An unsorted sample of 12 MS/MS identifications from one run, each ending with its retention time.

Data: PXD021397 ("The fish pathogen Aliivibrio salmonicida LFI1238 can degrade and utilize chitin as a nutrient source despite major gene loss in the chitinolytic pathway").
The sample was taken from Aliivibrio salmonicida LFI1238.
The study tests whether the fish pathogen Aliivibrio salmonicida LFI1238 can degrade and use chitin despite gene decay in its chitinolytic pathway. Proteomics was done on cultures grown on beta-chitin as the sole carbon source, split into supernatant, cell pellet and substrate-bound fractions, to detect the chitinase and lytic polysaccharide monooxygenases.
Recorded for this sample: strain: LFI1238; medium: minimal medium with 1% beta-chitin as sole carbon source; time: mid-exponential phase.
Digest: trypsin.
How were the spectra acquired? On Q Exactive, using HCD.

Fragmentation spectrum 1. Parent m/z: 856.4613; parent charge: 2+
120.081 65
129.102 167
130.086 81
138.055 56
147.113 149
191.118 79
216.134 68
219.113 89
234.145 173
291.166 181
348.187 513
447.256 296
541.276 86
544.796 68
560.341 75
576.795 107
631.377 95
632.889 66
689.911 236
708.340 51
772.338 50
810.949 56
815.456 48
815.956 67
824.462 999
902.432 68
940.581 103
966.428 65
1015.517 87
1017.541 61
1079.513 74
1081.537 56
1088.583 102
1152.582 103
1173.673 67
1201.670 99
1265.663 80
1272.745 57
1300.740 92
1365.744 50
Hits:
* AM[+15.9949]DNPARPLVAIVGGSK - 99%
Labelled peaks: [(129.102, "y1-H2O"), (130.086, "y1-NH3"), (147.113, "y1"), (216.134, "y2-H2O"), (234.145, "y2"), (291.166, "y3"), (348.187, "y4"), (447.256, "y5"), (541.276, "b10²⁺"), (560.341, "y6"), (576.795, "b11²⁺"), (631.377, "y7"), (632.889, "y13²⁺"), (689.911, "y14²⁺"), (708.340, "b7-CH4SO"), (772.338, "b7"), (824.462, "precursor-CH4SO²⁺"), (940.581, "y10"), (1017.541, "b10-CH4SO"), (1081.537, "b10"), (1088.583, "b11-CH4SO"), (1152.582, "b11"), (1201.670, "b12-CH4SO"), (1265.663, "b12"), (1300.740, "b13-CH4SO")]
Eluted at 28.8 min

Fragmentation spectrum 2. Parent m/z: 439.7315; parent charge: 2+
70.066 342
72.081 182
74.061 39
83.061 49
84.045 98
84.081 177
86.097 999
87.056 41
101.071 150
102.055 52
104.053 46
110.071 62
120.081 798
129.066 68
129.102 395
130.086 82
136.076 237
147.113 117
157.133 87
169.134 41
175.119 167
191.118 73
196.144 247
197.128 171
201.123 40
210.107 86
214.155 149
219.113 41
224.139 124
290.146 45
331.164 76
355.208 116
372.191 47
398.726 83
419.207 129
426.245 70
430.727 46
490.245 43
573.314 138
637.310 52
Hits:
* QLFAPM[+15.9949]R - 99%
Labelled peaks: [(70.066, "Imm-P"), (84.045, "Imm-Q-NH3"), (86.097, "Imm-L/I"), (101.071, "a1"), (104.053, "Imm-M"), (120.081, "Imm-F"), (175.119, "y1"), (191.118, "internal-FA-CO"), (214.155, "a2"), (219.113, "internal-FA"), (224.139, "b2-H2O"), (355.208, "y3-CH4SO"), (372.191, "b3-NH3"), (419.207, "y3"), (426.245, "y4-CH4SO"), (430.727, "precursor-H2O²⁺"), (490.245, "y4"), (573.314, "y5-CH4SO"), (637.310, "y5")]
Eluted at 19.7 min

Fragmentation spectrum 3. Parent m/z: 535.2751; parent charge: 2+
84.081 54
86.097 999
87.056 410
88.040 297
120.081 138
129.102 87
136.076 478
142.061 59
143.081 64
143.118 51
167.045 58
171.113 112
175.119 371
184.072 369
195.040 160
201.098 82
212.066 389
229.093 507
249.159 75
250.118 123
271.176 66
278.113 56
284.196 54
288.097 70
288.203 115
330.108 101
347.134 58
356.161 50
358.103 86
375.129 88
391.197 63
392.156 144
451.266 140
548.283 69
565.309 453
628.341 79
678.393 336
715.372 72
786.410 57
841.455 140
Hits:
* NNYINYIR - 99%
Labelled peaks: [(86.097, "Imm-L/I"), (87.056, "a1"), (136.076, "Imm-Y"), (175.119, "y1"), (201.098, "a2"), (212.066, "b2-NH3"), (229.093, "b2"), (250.118, "internal-NY-CO"), (271.176, "y2-NH3"), (278.113, "internal-NY"), (288.203, "y2"), (375.129, "b3-NH3"), (391.197, "internal-NYI"), (392.156, "b3"), (451.266, "y3"), (548.283, "y4-NH3"), (565.309, "y4"), (678.393, "y5"), (841.455, "y6")]
Eluted at 24.7 min

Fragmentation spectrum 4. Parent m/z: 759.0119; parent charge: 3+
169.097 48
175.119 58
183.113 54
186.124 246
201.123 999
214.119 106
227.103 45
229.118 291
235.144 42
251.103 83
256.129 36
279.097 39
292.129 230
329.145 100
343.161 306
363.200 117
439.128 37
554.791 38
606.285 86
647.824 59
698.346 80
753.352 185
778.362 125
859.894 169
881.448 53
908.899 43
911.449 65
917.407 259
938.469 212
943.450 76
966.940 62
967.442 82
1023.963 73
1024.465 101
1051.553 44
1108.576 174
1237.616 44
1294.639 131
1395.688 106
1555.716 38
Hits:
* DINVDYC[+57.0215]TGEGLGKFNETSR - 99%
Labelled peaks: [(175.119, "y1"), (186.124, "internal-GK"), (201.123, "a2"), (214.119, "internal-NV"), (229.118, "b2"), (251.103, "internal-DY-CO"), (279.097, "internal-DY"), (329.145, "internal-NVD"), (343.161, "b3"), (363.200, "y3"), (439.128, "internal-DYC[+57.0215]"), (554.791, "y10²⁺"), (606.285, "y5"), (647.824, "y12²⁺"), (698.346, "y13²⁺"), (753.352, "y6"), (778.362, "y14²⁺"), (859.894, "y15²⁺"), (881.448, "y7"), (908.899, "y16-NH3²⁺"), (917.407, "y16²⁺"), (938.469, "y8"), (966.940, "y17²⁺"), (967.442, "y17²⁺ iso1"), (1023.963, "y18²⁺"), (1024.465, "y18²⁺ iso1"), (1051.553, "y9"), (1108.576, "y10"), (1237.616, "y11"), (1294.639, "y12"), (1395.688, "y13"), (1555.716, "y14")]
Eluted at 32.5 min

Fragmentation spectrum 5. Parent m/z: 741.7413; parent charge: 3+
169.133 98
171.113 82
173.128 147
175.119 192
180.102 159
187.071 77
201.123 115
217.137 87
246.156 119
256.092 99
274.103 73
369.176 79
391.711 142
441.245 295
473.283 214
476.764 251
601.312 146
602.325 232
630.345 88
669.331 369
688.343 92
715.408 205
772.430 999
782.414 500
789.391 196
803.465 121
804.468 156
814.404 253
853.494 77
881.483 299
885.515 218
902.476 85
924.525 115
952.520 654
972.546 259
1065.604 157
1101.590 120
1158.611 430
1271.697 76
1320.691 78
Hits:
* NRPVSDLVALGESLGLENLAR - 99%
Labelled peaks: [(171.113, "internal-VA"), (173.128, "internal-SL-CO"), (175.119, "y1"), (187.071, "internal-GE"), (201.123, "internal-SL"), (246.156, "y2"), (256.092, "internal-GES-H2O"), (274.103, "internal-GES"), (391.711, "b7²⁺"), (441.245, "b8²⁺"), (473.283, "y4"), (476.764, "b9²⁺"), (602.325, "y5"), (669.331, "b6"), (715.408, "y6"), (772.430, "y7"), (782.414, "b7"), (853.494, "a8"), (881.483, "b8"), (885.515, "y8"), (924.525, "a9"), (952.520, "b9"), (972.546, "y9"), (1065.604, "b10"), (1101.590, "y10"), (1158.611, "y11"), (1271.697, "y12"), (1320.691, "b13-H2O")]
Eluted at 56.0 min

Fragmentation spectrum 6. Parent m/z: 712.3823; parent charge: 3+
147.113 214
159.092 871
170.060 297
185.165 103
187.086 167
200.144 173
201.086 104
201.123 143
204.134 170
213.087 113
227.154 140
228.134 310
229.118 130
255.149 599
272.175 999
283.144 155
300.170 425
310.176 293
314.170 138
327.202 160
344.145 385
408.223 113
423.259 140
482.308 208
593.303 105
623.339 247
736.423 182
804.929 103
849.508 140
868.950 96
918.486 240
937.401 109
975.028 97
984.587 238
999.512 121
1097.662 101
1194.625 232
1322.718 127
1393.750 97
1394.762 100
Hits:
* WLVEDVAKDTELLAELYK - 99%
Labelled peaks: [(147.113, "y1"), (159.092, "Imm-W"), (201.086, "internal-AE"), (201.123, "internal-VE-CO"), (229.118, "internal-VE"), (272.175, "a2"), (300.170, "b2"), (310.176, "y2"), (314.170, "internal-LAE"), (344.145, "internal-VED"), (423.259, "y3"), (623.339, "y5"), (736.423, "y6"), (849.508, "y7"), (868.950, "y15²⁺"), (918.486, "y16²⁺"), (975.028, "y17²⁺"), (1194.625, "y10"), (1322.718, "y11"), (1393.750, "y12"), (1394.762, "y12 iso1")]
Likely also present: LKDLPDPGYIAESLSQTINSAGWYDNDNAGFGK, 5+, precursor 712.14. Ions: y2 204.134, y4 408.223, y6 593.303, y9 937.401, b9 999.512
Eluted at 63.6 min

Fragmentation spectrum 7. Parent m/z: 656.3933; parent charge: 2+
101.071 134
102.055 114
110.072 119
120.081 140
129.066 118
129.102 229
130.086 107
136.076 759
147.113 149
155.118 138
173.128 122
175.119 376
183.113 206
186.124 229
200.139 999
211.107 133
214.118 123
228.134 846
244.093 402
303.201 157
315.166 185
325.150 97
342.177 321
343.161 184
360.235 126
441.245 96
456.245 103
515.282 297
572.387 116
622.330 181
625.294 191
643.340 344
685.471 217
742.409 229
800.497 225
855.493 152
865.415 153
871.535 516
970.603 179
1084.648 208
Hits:
* NLNVADIVLGKR - 99%
Labelled peaks: [(175.119, "y1"), (186.124, "internal-GK"), (200.139, "a2"), (211.107, "b2-NH3"), (214.118, "internal-NV"), (228.134, "b2"), (325.150, "b3-NH3"), (342.177, "b3"), (360.235, "y3"), (441.245, "b4"), (572.387, "y5"), (685.471, "y6"), (800.497, "y7"), (871.535, "y8"), (970.603, "y9"), (1084.648, "y10")]
Likely also present: GADVLLVGAPDGVK, 2+, precursor 655.87. Ions: b2 129.066, y1 147.113, b3 244.093, y3 303.201, b4 343.161, b5 456.245, y5 515.282, y7 643.340, y8 742.409, y9 855.493
Eluted at 35.8 min

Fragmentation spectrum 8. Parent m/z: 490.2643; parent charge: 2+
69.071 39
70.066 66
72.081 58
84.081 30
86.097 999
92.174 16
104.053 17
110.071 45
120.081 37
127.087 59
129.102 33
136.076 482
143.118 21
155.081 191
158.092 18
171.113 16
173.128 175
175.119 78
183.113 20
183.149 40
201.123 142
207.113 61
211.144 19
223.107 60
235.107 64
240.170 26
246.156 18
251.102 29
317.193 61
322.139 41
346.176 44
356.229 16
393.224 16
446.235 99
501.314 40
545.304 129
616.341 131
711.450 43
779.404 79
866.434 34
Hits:
* ISYAVEAAR - 99%
Labelled peaks: [(72.081, "Imm-V"), (86.097, "Imm-L/I"), (136.076, "Imm-Y"), (143.118, "internal-AV-CO"), (158.092, "y1-NH3"), (171.113, "internal-AV"), (173.128, "a2"), (175.119, "y1"), (183.113, "b2-H2O"), (201.123, "b2"), (207.113, "internal-YA-CO"), (223.107, "internal-SY-CO"), (235.107, "internal-YA"), (246.156, "y2"), (251.102, "internal-SY"), (317.193, "y3"), (322.139, "internal-SYA"), (346.176, "b3-H2O"), (446.235, "y4"), (545.304, "y5"), (616.341, "y6"), (779.404, "y7"), (866.434, "y8")]
Eluted at 18.1 min

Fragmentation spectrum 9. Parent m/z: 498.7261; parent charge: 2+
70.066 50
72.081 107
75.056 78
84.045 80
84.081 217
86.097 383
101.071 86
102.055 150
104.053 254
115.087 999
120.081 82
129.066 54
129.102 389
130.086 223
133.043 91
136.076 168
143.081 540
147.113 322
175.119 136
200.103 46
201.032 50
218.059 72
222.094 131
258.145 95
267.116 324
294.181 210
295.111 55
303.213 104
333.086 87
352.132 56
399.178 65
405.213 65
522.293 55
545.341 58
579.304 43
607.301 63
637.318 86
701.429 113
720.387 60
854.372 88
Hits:
* AAGC[+57.0215]DVEFK - 99%
Labelled peaks: [(72.081, "Imm-V"), (84.045, "Imm-E-H2O"), (84.081, "Imm-K-NH3"), (101.071, "internal-AG-CO"), (102.055, "Imm-E"), (115.087, "a2"), (120.081, "Imm-F"), (129.066, "internal-AG"), (129.102, "y1-H2O"), (130.086, "y1-NH3"), (133.043, "Imm-C(cam)"), (143.081, "b2"), (147.113, "y1"), (200.103, "b3"), (218.059, "internal-GC[+57.0215]"), (294.181, "y2"), (333.086, "internal-GC[+57.0215]D"), (399.178, "y6²⁺"), (405.213, "y3-H2O"), (522.293, "y4"), (637.318, "y5"), (854.372, "y7")]
Eluted at 16.4 min

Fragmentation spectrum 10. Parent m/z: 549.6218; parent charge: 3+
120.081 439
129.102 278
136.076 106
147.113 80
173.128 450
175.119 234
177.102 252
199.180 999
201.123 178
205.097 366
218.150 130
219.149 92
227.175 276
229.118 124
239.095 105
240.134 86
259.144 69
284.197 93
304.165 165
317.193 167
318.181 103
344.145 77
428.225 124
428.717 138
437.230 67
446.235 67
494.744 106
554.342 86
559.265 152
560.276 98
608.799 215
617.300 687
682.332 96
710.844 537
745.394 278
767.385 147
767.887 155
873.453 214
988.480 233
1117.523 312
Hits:
* ILGFVEDQKGNEAAR - 99%
Labelled peaks: [(120.081, "Imm-F"), (175.119, "y1"), (177.102, "internal-GF-CO"), (199.180, "a2"), (201.123, "internal-VE-CO"), (205.097, "internal-GF"), (227.175, "b2"), (229.118, "internal-VE"), (284.197, "b3"), (304.165, "internal-GFV"), (317.193, "y3"), (318.181, "internal-LGF"), (344.145, "internal-VED"), (428.225, "y4-H2O"), (428.717, "y8-NH3²⁺"), (437.230, "y8²⁺"), (446.235, "y4"), (494.744, "y9²⁺"), (559.265, "y10²⁺"), (560.276, "y5"), (608.799, "y11²⁺"), (617.300, "y6"), (682.332, "y12²⁺"), (710.844, "y13²⁺"), (745.394, "y7"), (767.385, "y14²⁺"), (767.887, "y14²⁺ iso1"), (873.453, "y8"), (988.480, "y9"), (1117.523, "y10")]
Eluted at 22.5 min

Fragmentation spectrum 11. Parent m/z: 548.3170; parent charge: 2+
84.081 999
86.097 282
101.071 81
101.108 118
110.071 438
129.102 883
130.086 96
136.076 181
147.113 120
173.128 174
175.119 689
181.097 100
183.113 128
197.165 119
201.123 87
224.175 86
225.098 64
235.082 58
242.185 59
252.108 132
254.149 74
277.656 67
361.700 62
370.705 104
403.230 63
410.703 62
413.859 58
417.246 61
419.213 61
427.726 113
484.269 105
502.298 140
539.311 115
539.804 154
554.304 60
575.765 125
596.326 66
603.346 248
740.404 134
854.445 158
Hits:
* KLNHTVLDR - 99%
Labelled peaks: [(84.081, "Imm-K-NH3"), (86.097, "Imm-L/I"), (101.108, "a1"), (110.071, "Imm-H"), (173.128, "internal-TV-CO"), (175.119, "y1"), (183.113, "internal-TV-H2O"), (201.123, "internal-TV"), (224.175, "b2-H2O"), (242.185, "b2"), (252.108, "internal-NH"), (361.700, "y6-H2O²⁺"), (370.705, "y6²⁺"), (403.230, "y3"), (419.213, "y7-NH3²⁺"), (427.726, "y7²⁺"), (484.269, "y8²⁺"), (502.298, "y4"), (539.311, "precursor-H2O²⁺"), (539.804, "precursor-NH3²⁺"), (603.346, "y5"), (740.404, "y6"), (854.445, "y7")]
Eluted at 12.8 min

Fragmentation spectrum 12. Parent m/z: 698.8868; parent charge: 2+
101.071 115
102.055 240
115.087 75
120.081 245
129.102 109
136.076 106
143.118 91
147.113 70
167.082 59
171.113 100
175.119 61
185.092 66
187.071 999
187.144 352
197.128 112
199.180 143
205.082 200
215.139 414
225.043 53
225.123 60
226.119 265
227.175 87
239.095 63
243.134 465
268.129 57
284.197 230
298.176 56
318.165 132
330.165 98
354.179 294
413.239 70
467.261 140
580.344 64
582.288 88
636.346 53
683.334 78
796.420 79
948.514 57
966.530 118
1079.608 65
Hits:
* TLDPQQLLGLLEG - 99%
Labelled peaks: [(101.071, "Imm-Q"), (102.055, "Imm-E"), (143.118, "internal-LG-CO"), (171.113, "internal-LG"), (187.071, "y2-H2O"), (187.144, "a2"), (197.128, "b2-H2O"), (199.180, "internal-LL-CO"), (205.082, "y2"), (215.139, "b2"), (225.123, "internal-LE-H2O"), (226.119, "internal-PQ"), (227.175, "internal-LL"), (243.134, "internal-LE"), (284.197, "internal-LLG"), (318.165, "y3"), (330.165, "b3"), (354.179, "internal-PQQ"), (413.239, "y4-H2O"), (467.261, "internal-PQQL"), (580.344, "internal-PQQLL"), (683.334, "b6"), (796.420, "b7"), (948.514, "b9-H2O"), (966.530, "b9"), (1079.608, "b10")]
Eluted at 77.1 min